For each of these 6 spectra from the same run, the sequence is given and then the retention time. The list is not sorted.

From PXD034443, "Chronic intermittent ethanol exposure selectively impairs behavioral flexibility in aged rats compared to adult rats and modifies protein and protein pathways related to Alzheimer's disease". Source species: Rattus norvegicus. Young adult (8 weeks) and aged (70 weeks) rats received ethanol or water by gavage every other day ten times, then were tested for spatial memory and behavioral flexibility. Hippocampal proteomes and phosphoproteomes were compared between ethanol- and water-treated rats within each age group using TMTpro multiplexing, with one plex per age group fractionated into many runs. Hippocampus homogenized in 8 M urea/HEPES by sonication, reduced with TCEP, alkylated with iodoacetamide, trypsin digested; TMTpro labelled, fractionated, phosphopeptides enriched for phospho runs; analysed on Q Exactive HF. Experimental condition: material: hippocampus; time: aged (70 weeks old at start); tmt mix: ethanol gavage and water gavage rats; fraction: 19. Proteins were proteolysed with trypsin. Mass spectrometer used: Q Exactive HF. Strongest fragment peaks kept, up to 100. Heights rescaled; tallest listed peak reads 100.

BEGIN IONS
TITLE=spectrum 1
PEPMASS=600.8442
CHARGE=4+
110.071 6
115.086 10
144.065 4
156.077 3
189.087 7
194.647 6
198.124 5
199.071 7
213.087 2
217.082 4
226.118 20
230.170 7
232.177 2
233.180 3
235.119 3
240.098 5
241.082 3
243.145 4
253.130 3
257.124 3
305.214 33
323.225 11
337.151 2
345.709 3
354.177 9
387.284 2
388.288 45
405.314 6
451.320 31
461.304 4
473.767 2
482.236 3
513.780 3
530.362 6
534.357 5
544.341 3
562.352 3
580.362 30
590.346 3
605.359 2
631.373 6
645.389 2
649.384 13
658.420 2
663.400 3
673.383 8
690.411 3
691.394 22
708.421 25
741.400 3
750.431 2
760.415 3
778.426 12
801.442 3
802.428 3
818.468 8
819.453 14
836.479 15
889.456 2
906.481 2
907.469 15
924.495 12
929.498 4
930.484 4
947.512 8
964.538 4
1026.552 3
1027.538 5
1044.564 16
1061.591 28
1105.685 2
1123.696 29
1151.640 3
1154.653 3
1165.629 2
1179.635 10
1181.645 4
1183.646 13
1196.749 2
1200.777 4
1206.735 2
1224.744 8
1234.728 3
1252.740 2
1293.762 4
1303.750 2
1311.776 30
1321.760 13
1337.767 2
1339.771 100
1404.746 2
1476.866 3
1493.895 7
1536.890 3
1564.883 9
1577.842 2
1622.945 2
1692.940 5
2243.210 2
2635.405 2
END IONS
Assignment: DTK[TMTpro]EEK[TMTpro]PQQQEK[TMTpro]
Est. probability: 99%
Explained peaks:
* 189.087 = a2
* 198.124 = int(PQ-CO)
* 199.071 = b2-H2O
* 217.082 = b2
* 226.118 = int(PQ)
* 257.124 = int(QQ)
* 305.214 = whole tag
* 345.709 = y3-H2O 2+
* 354.177 = int(PQQ)
* 451.320 = y1
* 473.767 = y5-H2O 2+
* 482.236 = int(PQQQ)
* 530.362 = int(K[TMTpro]P)
* 534.357 = int(TK[TMTpro])
* 562.352 = y2-H2O
* 580.362 = y2
* 631.373 = b3-H2O
* 645.389 = int(TK[TMTpro]E-H2O)
* 649.384 = b3
* 658.420 = int(K[TMTpro]PQ)
* 663.400 = int(TK[TMTpro]E)
* 690.411 = y3-H2O
* 691.394 = y3-NH3
* 708.421 = y3
* 750.431 = a4
* 760.415 = b4-H2O
* 778.426 = b4
* 818.468 = y4-H2O
* 819.453 = y4-NH3
* 836.479 = y4
* 889.456 = b5-H2O
* 907.469 = b5
* 947.512 = y5-NH3
* 964.538 = y5
* 1044.564 = y6-NH3
* 1061.591 = y6
* 1123.696 = int(K[TMTpro]EEK[TMTpro])
* 1311.776 = a6
* 1321.760 = b6-H2O
* 1339.771 = b6
* 1476.866 = y7-NH3
* 1493.895 = y7
* 1536.890 = a8
* 1564.883 = b8
* 1622.945 = y8
* 1692.940 = b9
Retention time: 26.1 min

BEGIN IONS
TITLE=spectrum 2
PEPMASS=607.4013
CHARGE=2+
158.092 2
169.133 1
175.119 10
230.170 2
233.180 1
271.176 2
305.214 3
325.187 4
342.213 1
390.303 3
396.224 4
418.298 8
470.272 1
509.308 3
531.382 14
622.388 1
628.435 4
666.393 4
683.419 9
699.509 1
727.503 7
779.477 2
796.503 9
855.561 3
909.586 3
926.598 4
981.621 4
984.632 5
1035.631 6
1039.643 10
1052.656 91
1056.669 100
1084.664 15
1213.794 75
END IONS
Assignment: [TMTpro]-ILPVQAIR
Est. probability: 99%
Explained peaks:
* 158.092 = y1-NH3
* 175.119 = y1
* 271.176 = y2-NH3
* 305.214 = whole tag
* 325.187 = int(PVQ)
* 342.213 = y6 2+
* 390.303 = a1
* 396.224 = int(PVQA)
* 418.298 = b1
* 470.272 = y4-NH3
* 509.308 = int(PVQAI)
* 531.382 = b2
* 628.435 = b3
* 666.393 = y6-NH3
* 683.419 = y6
* 699.509 = a4
* 727.503 = b4
* 779.477 = y7-NH3
* 796.503 = y7
* 855.561 = b5
* 926.598 = b6
* 1213.794 = precursor
Retention time: 69.1 min

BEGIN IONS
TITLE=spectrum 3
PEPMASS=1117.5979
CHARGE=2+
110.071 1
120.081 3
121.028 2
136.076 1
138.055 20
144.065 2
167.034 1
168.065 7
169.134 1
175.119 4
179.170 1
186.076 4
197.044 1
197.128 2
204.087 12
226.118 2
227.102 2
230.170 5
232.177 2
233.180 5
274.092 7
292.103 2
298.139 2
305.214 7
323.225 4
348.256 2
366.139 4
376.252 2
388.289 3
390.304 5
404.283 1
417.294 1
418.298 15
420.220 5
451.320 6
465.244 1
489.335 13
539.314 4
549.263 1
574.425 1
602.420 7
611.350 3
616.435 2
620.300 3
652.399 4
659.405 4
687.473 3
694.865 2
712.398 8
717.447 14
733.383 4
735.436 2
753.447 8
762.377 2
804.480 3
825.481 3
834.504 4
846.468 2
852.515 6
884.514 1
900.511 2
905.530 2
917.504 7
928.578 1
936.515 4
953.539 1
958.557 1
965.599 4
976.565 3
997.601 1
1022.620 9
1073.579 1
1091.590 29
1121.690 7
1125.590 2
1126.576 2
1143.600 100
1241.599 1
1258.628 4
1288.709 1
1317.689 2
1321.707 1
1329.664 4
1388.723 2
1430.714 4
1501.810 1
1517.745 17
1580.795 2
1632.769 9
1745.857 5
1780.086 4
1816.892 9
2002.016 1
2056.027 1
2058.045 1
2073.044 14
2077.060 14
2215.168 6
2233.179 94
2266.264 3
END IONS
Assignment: [TMTpro]-LAIDSTADPEAILAEASSR
Est. probability: 99%
Explained peaks:
* 175.119 = y1
* 227.102 = int(PE)
* 298.139 = int(PEA)
* 305.214 = whole tag
* 390.304 = a1
* 418.298 = b1
* 420.220 = y4
* 489.335 = b2
* 549.263 = y5
* 574.425 = a3
* 602.420 = b3
* 620.300 = y6
* 717.447 = b4
* 733.383 = y7
* 804.480 = b5
* 846.468 = y8
* 905.530 = b6
* 917.504 = y9
* 958.557 = b7-H2O
* 976.565 = b7
* 1073.579 = b8-H2O
* 1091.590 = b8
* 1125.590 = y11-H2O
* 1126.576 = y11-NH3
* 1143.600 = y11
* 1241.599 = y12-NH3
* 1258.628 = y12
* 1317.689 = b10
* 1329.664 = y13
* 1388.723 = b11
* 1430.714 = y14
* 1501.810 = b12
* 1517.745 = y15
* 1632.769 = y16
* 1745.857 = y17
* 1816.892 = y18
Retention time: 90.0 min

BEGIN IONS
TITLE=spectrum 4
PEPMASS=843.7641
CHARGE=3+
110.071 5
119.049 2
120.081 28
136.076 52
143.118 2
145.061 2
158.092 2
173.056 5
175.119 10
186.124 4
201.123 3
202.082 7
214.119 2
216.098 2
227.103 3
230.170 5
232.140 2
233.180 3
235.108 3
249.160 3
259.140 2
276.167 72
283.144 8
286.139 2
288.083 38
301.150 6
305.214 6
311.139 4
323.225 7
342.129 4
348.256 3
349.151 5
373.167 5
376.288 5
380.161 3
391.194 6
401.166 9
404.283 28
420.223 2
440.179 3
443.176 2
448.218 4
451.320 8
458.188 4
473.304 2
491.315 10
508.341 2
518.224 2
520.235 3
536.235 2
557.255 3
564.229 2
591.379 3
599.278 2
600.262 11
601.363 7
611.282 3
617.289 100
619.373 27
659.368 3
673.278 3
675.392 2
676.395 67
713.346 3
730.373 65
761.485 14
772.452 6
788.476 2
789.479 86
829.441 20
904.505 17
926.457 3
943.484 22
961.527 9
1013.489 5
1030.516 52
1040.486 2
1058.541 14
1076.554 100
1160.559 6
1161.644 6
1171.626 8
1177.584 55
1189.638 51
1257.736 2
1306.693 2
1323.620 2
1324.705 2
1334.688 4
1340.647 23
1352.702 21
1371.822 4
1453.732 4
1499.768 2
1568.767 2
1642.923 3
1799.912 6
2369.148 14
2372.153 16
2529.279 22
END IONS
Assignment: [TMTpro]-VSQGLN[Deamidated]GDLYFSNVLPEDTR
Est. probability: 99%
Explained peaks:
* 120.081 = imm. F
* 136.076 = imm. Y
* 145.061 = int(N[Deamidated]G-CO)
* 158.092 = y1-NH3
* 173.056 = int(N[Deamidated]G)
* 175.119 = y1
* 186.124 = int(NV-CO)
* 202.082 = int(SN)
* 214.119 = int(NV)
* 216.098 = int(SQ)
* 227.103 = int(PE)
* 235.108 = int(FS)
* 259.140 = y2-NH3
* 276.167 = y2
* 283.144 = int(YF-CO)
* 286.139 = int(GLN[Deamidated])
* 288.083 = int(N[Deamidated]GD)
* 301.150 = int(SNV)
* 305.214 = whole tag
* 311.139 = int(YF)
* 342.129 = int(PED)
* 349.151 = int(FSN)
* 376.288 = a1
* 391.194 = y3
* 401.166 = int(LN[Deamidated]GD)
* 404.283 = b1
* 443.176 = int(PEDT)
* 448.218 = int(FSNV)
* 473.304 = b2-H2O
* 491.315 = b2
* 520.235 = y4
* 591.379 = a3
* 599.278 = y5-H2O
* 600.262 = y5-NH3
* 601.363 = b3-H2O
* 617.289 = y5
* 619.373 = b3
* 659.368 = b4-NH3
* 676.395 = b4
* 713.346 = y6-NH3
* 730.373 = y6
* 761.485 = a5
* 772.452 = b5-NH3
* 789.479 = b5
* 829.441 = y7
* 904.505 = b6
* 926.457 = y8-NH3
* 943.484 = y8
* 961.527 = b7
* 1013.489 = y9-NH3
* 1030.516 = y9
* 1058.541 = b8-H2O
* 1076.554 = b8
* 1160.559 = y10-NH3
* 1161.644 = a9
* 1171.626 = b9-H2O
* 1177.584 = y10
* 1189.638 = b9
* 1323.620 = y11-NH3
* 1324.705 = a10
* 1334.688 = b10-H2O
* 1340.647 = y11
* 1352.702 = b10
* 1453.732 = y12
* 1499.768 = b11
* 1568.767 = y13
* 1799.912 = b14
* 2529.279 = precursor
Retention time: 88.6 min

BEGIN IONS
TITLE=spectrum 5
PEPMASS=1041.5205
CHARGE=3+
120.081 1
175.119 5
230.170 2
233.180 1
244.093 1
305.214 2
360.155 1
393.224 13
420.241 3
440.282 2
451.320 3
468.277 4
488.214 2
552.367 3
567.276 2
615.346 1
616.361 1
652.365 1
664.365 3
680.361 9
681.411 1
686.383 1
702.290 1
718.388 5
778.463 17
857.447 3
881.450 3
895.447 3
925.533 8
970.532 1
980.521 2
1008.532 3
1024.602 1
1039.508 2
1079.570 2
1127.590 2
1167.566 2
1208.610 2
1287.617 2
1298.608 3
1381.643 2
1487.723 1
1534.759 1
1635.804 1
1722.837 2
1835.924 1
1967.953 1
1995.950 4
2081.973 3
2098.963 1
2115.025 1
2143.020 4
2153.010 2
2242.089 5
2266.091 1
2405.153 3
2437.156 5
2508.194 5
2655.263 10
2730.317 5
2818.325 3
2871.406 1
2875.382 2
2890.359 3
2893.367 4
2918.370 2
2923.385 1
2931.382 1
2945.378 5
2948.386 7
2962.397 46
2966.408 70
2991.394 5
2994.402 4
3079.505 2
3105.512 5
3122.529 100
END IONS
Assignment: [TMTpro]-N[Deamidated]M[Oxidation]IPFDQMTIDDLNEVFPETK[TMTpro]
Est. probability: 99%
Explained peaks:
* 120.081 = imm. F
* 305.214 = whole tag
* 420.241 = b1
* 451.320 = y1
* 552.367 = y2
* 567.276 = b2
* 616.361 = b3-CH4SO
* 652.365 = a3
* 680.361 = b3
* 681.411 = y3
* 778.463 = y4
* 925.533 = y5
* 1024.602 = y6
* 1039.508 = b6
* 1167.566 = b7
* 1298.608 = b8
* 1381.643 = b9-H2O
* 2098.963 = b15
Retention time: 100.7 min

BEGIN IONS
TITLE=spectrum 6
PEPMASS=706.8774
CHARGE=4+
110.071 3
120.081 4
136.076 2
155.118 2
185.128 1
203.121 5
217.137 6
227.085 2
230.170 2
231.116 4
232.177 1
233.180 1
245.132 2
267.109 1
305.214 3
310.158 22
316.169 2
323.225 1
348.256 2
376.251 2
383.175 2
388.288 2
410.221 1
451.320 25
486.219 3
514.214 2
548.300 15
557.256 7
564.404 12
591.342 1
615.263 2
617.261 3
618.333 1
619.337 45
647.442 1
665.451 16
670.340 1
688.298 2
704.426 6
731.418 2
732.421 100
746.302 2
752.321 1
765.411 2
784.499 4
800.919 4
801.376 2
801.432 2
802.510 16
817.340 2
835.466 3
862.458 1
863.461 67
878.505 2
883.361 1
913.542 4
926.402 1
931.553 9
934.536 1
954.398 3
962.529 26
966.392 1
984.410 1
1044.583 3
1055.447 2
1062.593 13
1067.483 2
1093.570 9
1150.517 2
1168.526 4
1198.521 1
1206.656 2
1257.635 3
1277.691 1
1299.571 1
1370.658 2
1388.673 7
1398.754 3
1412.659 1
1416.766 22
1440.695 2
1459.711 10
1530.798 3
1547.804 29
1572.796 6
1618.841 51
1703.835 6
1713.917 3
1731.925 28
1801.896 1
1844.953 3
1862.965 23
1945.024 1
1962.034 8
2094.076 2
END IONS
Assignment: [TMTpro]-AGDALMVMIAMK[Biotin]MEHTIK[TMTpro]
Est. probability: 90%
Explained peaks:
* 110.071 = imm. H
* 185.128 = int(AL)
* 203.121 = int(MV-CO)
* 217.137 = int(LM-CO)
* 231.116 = int(MV)
* 245.132 = int(LM)
* 267.109 = int(EH)
* 305.214 = whole tag
* 316.169 = int(ALM)
* 348.256 = a1
* 376.251 = b1
* 451.320 = y1
* 486.219 = int(MK[Biotin])
* 548.300 = b3
* 557.256 = int(AMK[Biotin])
* 564.404 = y2
* 591.342 = a4
* 615.263 = int(K[Biotin]ME)
* 617.261 = int(MK[Biotin]M)
* 619.337 = b4
* 647.442 = y3-H2O
* 665.451 = y3
* 670.340 = int(IAMK[Biotin])
* 688.298 = int(AMK[Biotin]M)
* 704.426 = a5
* 732.421 = b5
* 746.302 = int(MK[Biotin]ME)
* 752.321 = int(K[Biotin]MEH)
* 784.499 = y4-H2O
* 800.919 = y9-H2O 2+
* 802.510 = y4
* 835.466 = a6
* 863.461 = b6
* 913.542 = y5-H2O
* 931.553 = y5
* 934.536 = a7
* 962.529 = b7
* 1044.583 = y6-H2O
* 1062.593 = y6
* 1093.570 = b8
* 1206.656 = b9
* 1277.691 = b10
* 1398.754 = y7-H2O
* 1416.766 = y7
* 1547.804 = y8
* 1618.841 = y9
* 1713.917 = y10-H2O
* 1731.925 = y10
* 1844.953 = y11-H2O
* 1862.965 = y11
* 1945.024 = y12-NH3
* 1962.034 = y12
Retention time: 103.7 min